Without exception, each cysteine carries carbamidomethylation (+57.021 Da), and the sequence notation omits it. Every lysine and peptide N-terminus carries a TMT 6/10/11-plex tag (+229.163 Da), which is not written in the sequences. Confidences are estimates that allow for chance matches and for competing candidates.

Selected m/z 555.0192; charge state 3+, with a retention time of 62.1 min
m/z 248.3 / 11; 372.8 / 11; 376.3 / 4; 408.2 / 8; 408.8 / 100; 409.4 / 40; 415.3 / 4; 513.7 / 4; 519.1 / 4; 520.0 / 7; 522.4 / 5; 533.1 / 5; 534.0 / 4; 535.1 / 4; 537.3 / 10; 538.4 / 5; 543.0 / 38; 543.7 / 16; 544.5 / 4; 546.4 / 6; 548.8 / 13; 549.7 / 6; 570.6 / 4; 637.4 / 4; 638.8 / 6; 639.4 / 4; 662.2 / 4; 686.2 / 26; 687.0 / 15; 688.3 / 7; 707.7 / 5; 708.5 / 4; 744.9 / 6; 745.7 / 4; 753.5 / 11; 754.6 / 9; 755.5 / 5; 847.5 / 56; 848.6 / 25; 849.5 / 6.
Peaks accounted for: 637.4 (y5), 847.5 (y7), 408.8 (b3^2), 570.6 (b6^2), 744.9 (b9^2), 848.6 (y7 isotope)
Peptide call: NKDPILHVLR
Estimated probability: 0.90
Runners-up: none
Modified residues: only the fixed ones
Error: +0.7 ppm
Explained intensity: 38%
Backbone bonds with an ion: 4 of 9
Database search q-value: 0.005
Source protein: Methyltransferase-like 26 (METTL26, Q96S19)
Measured neutral mass: 1662.036 Da

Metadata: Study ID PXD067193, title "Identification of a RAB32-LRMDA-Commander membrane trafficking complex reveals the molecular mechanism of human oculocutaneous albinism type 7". This one is from Homo sapiens. The sample: material: GFP-trap pulldown from cultured cells; treatment: GFP-trap pull-down; method: TMT 10plex, high-pH fractionated, SPS-MS3, Proteome Discoverer result file. Enzyme: trypsin. Fragmentation type: CID. Fragment masses are of low resolution, good to about 0.5 m/z.